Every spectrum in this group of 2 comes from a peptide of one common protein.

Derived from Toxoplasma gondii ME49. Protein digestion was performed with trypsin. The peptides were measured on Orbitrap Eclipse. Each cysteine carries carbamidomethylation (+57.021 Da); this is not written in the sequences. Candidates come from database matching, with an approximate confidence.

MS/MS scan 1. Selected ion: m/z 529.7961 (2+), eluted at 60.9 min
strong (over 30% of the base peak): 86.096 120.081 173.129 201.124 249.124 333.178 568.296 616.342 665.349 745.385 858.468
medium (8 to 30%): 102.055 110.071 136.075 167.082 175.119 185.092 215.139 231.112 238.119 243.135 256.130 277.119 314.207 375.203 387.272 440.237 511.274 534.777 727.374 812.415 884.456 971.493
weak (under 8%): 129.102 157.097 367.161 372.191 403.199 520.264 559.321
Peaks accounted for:
86.10	imm. L/I
102.06	imm. E
173.13	a2
175.12	y1
201.12	b2
215.14	LE-CO internal
243.14	LE internal
314.21	b3
387.27	y3
559.32	y5
616.34	y6
727.37	y7-H2O
745.39	y7
858.47	y8
Proposed sequence: SLLEGGDVLR
Reliability: firm
Probable second peptide in the scan: EFLEPSAFPGAGAHR (3+, m/z 529.26): b2 277.12, y4 440.24, y5 511.27, y6 568.30, y7 665.35, y8 812.42

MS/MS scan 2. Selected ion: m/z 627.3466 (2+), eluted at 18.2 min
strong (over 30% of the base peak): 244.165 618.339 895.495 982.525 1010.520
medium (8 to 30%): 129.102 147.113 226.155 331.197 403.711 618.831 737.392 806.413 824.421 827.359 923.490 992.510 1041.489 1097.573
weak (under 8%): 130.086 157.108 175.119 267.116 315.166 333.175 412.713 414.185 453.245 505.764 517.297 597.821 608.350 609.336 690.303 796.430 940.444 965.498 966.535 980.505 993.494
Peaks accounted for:
129.10	y1-H2O
130.09	y1-NH3
147.11	y1
226.16	y2-H2O
244.17	y2
331.20	y3
403.71	b8-H2O(2+)
412.71	b8(2+)
453.25	b9-H2O(2+)
505.76	b10(2+)
517.30	y5
608.35	b6
618.34	parent-H2O(2+)
618.83	parent-NH3(2+)
737.39	b7
796.43	a8
806.41	b8-H2O
824.42	b8
895.50	a9
923.49	b9
982.53	y10-H2O
992.51	b10-H2O
993.49	b10-NH3
1010.52	b10
1097.57	y11
Proposed sequence: RPAPSVESVSPK
Reliability: firm

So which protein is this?
Leucine rich repeat-containing protein (TGME49_294930, A0A125YW80).

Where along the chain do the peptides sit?
SLLEGGDVLR (432-441), RPAPSVESVSPK (759-770).

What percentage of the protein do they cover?
3% (22 of 774 residues).